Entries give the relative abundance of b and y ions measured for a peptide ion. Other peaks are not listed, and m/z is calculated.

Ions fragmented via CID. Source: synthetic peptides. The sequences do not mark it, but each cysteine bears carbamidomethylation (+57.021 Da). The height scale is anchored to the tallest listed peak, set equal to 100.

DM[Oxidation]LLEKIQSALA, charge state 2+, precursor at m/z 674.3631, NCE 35
203.139|4.0 [y2]
263.070|2.0 [b2]
361.208|7.0 [y4]
376.154|8.0 [b3]
430.248|1.0 [y8^2]
489.238|14.0 [b4]
537.779|3.0 [b9^2]
543.332|3.0 [y10^2]
573.297|85.0 [b10^2]
602.351|7.0 [y6]
616.850|17.0 [y11^2]
618.280|35.0 [b5]
629.839|100.0 [b11^2]
730.446|6.0 [y7]
746.375|4.0 [b6]
859.459|23.0 [b7]
972.572|6.0 [y9]
987.518|20.0 [b8]
1074.550|4.0 [b9]
1085.656|5.0 [y10]
1145.587|25.0 [b10]

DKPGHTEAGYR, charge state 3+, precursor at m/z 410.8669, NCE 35
198.106|3.0 [y3^2]
244.129|5.0 [b2]
268.135|3.0 [b5^2]
318.659|4.0 [b6^2]
348.669|4.0 [y6^2]
383.180|4.0 [b7^2]
395.204|3.0 [y3]
417.199|5.0 [y7^2]
445.709|3.0 [y8^2]
466.241|11.0 [y4]
494.236|100.0 [y9^2]
535.262|5.0 [b5]
595.283|5.0 [y5]
696.331|4.0 [y6]

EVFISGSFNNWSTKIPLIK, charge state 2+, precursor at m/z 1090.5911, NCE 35
373.281|2.0 [y3]
376.187|6.0 [b3]
470.334|100.0 [y4]
489.271|4.0 [b4]
576.303|4.0 [b5]
583.418|15.0 [y5]
600.361|1.0 [y10^2]
633.324|3.0 [b6]
657.382|3.0 [y11^2]
711.513|7.0 [y6]
720.356|4.0 [b7]
730.917|3.0 [y12^2]
774.433|4.0 [y13^2]
799.386|4.0 [b14^2]
802.943|4.0 [y14^2]
812.560|8.0 [y7]
846.459|31.0 [y15^2]
855.928|2.0 [b15^2]
867.425|4.0 [b8]
899.592|18.0 [y8]
903.001|6.0 [y16^2]
904.454|11.0 [b16^2]
960.996|5.0 [b17^2]
981.468|5.0 [b9]
1017.538|6.0 [b18^2]
1095.510|1.0 [b10]
1199.715|8.0 [y10]
1281.590|6.0 [b11]
1313.758|12.0 [y11]
1368.622|5.0 [b12]
1460.826|9.0 [y12]
1469.670|3.0 [b13]
1547.858|8.0 [y13]
1597.765|4.0 [b14]
1604.880|8.0 [y14]
1691.911|10.0 [y15]
1710.849|25.0 [b15]
1807.901|2.0 [b16]

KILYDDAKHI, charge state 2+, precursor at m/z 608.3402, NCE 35
242.186|4.3 [b2]
269.161|47.8 [y2]
292.164|1.1 [y5^2]
317.184|3.3 [b5^2]
349.677|2.2 [y6^2]
355.270|4.3 [b3]
397.256|4.3 [y3]
431.209|4.3 [y7^2]
468.293|15.2 [y4]
487.751|10.9 [y8^2]
518.334|18.5 [b4]
542.793|75.0 [b9^2]
544.293|58.7 [y9^2]
583.320|25.0 [y5]
633.361|18.5 [b5]
698.347|14.1 [y6]
748.388|29.3 [b6]
819.425|13.0 [b7]
861.410|26.1 [y7]
947.520|100.0 [b8]
974.494|52.2 [y8]
1087.578|30.4 [y9]

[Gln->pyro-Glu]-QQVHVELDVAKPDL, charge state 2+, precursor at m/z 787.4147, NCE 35
247.129|5.0 [y2]
339.166|2.0 [b3]
344.182|71.0 [y3]
409.214|1.0 [b7^2]
435.750|2.0 [y8^2]
466.727|1.0 [b8^2]
472.277|32.0 [y4]
476.225|31.0 [b4]
500.271|2.0 [y9^2]
516.261|2.0 [b9^2]
543.314|15.0 [y5]
549.806|3.0 [y10^2]
551.780|2.0 [b10^2]
575.294|31.0 [b5]
615.828|2.0 [b11^2]
618.335|18.0 [y11^2]
642.382|31.0 [y6]
664.354|11.0 [b12^2]
667.869|7.0 [y12^2]
704.336|38.0 [b6]
721.867|69.0 [b13^2]
731.899|11.0 [y13^2]
757.409|23.0 [y7]
817.420|20.0 [b7]
870.493|14.0 [y8]
932.447|54.0 [b8]
999.536|36.0 [y9]
1031.516|57.0 [b9]
1098.604|21.0 [y10]
1102.553|94.0 [b10]
1230.648|100.0 [b11]
1235.663|4.0 [y11]

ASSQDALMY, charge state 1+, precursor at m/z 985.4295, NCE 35
313.122|1.0 [y2]
374.167|1.0 [b4]
426.206|3.0 [y3]
489.194|7.0 [b5]
497.243|8.0 [y4]
560.231|8.0 [b6]
612.270|2.0 [y5]
673.315|56.0 [b7]
740.328|2.0 [y6]
804.356|100.0 [b8]
827.360|5.0 [y7]

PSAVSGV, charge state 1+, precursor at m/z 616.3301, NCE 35
185.092|3.0 [b2]
256.129|40.0 [b3]
262.140|11.0 [y3]
355.198|100.0 [b4]
361.208|14.0 [y4]
432.245|14.0 [y5]
442.230|71.0 [b5]
499.251|44.0 [b6]
519.277|5.0 [y6]

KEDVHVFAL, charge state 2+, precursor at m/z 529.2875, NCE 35
203.139|11.0 [y2]
258.145|3.0 [b2]
305.153|6.0 [b5^2]
350.207|15.0 [y3]
354.687|16.0 [b6^2]
373.172|7.0 [b3]
428.222|55.0 [b7^2]
449.276|17.0 [y4]
463.740|100.0 [b8^2]
465.240|2.0 [y8^2]
472.240|24.0 [b4]
586.335|11.0 [y5]
609.299|21.0 [b5]
685.403|6.0 [y6]
708.367|44.0 [b6]
800.430|5.0 [y7]
855.436|21.0 [b7]
926.473|5.0 [b8]
929.473|10.0 [y8]

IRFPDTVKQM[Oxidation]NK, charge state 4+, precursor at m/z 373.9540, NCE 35
147.113|1.0 [y1]
209.134|4.0 [b3^2]
255.143|2.0 [y6^3]
257.660|4.0 [b4^2]
268.628|2.0 [y4^2]
270.192|18.0 [b2]
288.825|11.0 [y7^3]
315.174|41.0 [b5^2]
332.676|21.0 [y5^2]
359.518|28.0 [y9^3]
362.542|2.0 [b9^3]
365.698|93.0 [b6^2]
382.210|16.0 [y6^2]
408.191|12.0 [y3]
415.232|2.0 [b7^2]
417.261|39.0 [b3]
432.734|100.0 [y7^2]
449.568|17.0 [b11^3]
460.575|57.0 [y11^3]
490.247|31.0 [y8^2]
536.250|3.0 [y4]
538.774|6.0 [y9^2]
612.308|2.0 [y10^2]
616.826|1.0 [b10^2]
629.341|5.0 [b5]
664.345|2.0 [y5]
730.388|1.0 [b6]

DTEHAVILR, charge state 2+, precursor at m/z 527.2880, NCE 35
175.119|14.0 [y1]
217.082|5.0 [b2]
288.203|14.0 [y2]
346.124|4.0 [b3]
354.729|96.0 [y6^2]
383.690|2.0 [b7^2]
401.287|39.0 [y3]
419.251|23.0 [y7^2]
440.232|2.0 [b8^2]
469.775|52.0 [y8^2]
483.183|36.0 [b4]
500.355|70.0 [y4]
554.221|29.0 [b5]
571.393|100.0 [y5]
653.289|19.0 [b6]
708.452|46.0 [y6]
766.373|14.0 [b7]
837.494|15.0 [y7]
879.457|10.0 [b8]

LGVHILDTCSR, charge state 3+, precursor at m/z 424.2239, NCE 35
171.113|3.0 [b2]
175.119|2.0 [y1]
211.594|2.0 [y3^2]
260.666|3.0 [b5^2]
262.151|20.0 [y2]
317.208|9.0 [b6^2]
319.632|3.0 [y5^2]
374.721|26.0 [b7^2]
376.174|4.0 [y6^2]
407.240|11.0 [b4]
501.245|5.0 [y8^2]
505.260|3.0 [b9^2]
520.324|13.0 [b5]
523.229|18.0 [y4]
550.779|29.0 [y9^2]
579.290|100.0 [y10^2]
633.408|5.0 [b6]
638.256|25.0 [y5]
748.435|6.0 [b7]
751.340|5.0 [y6]
849.483|1.0 [b8]
864.424|2.0 [y7]

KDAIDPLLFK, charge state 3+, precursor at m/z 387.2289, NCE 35
147.113|2.0 [y1]
204.136|3.0 [y3^2]
214.629|3.0 [b4^2]
244.129|2.0 [b2]
260.678|3.0 [y4^2]
272.142|26.0 [b5^2]
294.181|13.0 [y2]
309.205|100.0 [y5^2]
315.166|6.0 [b3]
320.669|16.0 [b6^2]
366.718|21.0 [y6^2]
377.211|39.0 [b7^2]
407.265|79.0 [y3]
428.250|21.0 [b4]
433.753|10.0 [b8^2]
458.779|1.0 [y8^2]
507.287|2.0 [b9^2]
520.349|9.0 [y4]
543.277|48.0 [b5]
617.402|30.0 [y5]
640.330|26.0 [b6]
732.429|3.0 [y6]
753.414|5.0 [b7]

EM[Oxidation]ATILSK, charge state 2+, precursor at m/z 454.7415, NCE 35
147.113|4.0 [y1]
234.145|54.0 [y2]
277.085|6.0 [b2]
347.229|100.0 [y3]
348.122|19.0 [b3]
390.220|2.0 [y7^2]
449.170|1.0 [b4]
460.313|48.0 [y4]
561.361|32.0 [y5]
562.254|11.0 [b5]
632.398|44.0 [y6]
675.338|3.0 [b6]
779.433|1.0 [y7]

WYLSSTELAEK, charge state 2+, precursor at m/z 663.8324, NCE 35
276.155|3.0 [y2]
347.193|5.0 [y3]
350.150|35.0 [b2]
460.277|6.0 [y4]
463.234|16.0 [b3]
550.266|5.0 [b4]
589.319|7.0 [y5]
637.298|11.0 [b5]
690.367|10.0 [y6]
777.399|17.0 [y7]
864.431|58.0 [y8]
867.388|1.0 [b7]
977.515|100.0 [y9]
980.472|2.0 [b8]
1051.510|2.0 [b9]
1140.578|5.0 [y10]
1180.552|2.0 [b10]